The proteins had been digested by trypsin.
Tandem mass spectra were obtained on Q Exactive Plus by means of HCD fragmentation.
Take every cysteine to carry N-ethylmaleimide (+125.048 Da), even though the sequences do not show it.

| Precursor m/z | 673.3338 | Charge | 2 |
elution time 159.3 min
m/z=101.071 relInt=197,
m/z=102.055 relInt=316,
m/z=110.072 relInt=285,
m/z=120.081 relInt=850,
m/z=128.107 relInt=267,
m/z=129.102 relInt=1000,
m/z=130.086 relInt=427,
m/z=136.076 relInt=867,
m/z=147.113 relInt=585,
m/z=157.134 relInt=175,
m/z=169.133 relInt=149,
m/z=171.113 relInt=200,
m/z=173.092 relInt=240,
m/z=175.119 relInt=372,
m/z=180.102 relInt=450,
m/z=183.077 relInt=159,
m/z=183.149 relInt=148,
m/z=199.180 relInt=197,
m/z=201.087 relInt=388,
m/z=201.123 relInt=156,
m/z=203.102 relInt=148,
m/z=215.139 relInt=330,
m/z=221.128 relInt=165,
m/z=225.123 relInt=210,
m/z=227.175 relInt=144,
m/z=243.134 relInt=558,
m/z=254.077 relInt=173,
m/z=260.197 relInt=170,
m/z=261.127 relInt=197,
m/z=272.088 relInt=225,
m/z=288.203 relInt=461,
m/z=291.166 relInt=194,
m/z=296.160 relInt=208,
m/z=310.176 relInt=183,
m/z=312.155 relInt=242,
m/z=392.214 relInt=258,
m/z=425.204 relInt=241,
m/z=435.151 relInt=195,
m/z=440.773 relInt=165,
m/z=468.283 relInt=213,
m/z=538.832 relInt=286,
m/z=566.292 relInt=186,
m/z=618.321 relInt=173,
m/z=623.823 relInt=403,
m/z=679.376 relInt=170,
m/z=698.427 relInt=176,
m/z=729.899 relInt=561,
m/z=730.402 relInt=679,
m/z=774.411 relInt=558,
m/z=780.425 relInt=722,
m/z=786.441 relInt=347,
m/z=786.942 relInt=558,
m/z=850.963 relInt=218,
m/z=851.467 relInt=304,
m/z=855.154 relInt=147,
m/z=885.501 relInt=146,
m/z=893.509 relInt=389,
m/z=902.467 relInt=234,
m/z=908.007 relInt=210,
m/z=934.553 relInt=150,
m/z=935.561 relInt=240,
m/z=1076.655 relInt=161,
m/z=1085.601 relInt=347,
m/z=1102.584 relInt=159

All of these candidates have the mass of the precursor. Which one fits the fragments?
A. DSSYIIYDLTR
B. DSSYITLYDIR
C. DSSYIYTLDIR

Choice B (DSSYITLYDIR).

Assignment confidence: confident
Fragment matches:
* 136.076 = Y immonium
* 780.425 = y6
* 288.203 = y2
* 893.509 = y7
* 175.119 = y1
* 272.088 = b3-H2O
* 435.151 = b4-H2O
* 566.292 = y4
* 679.376 = y5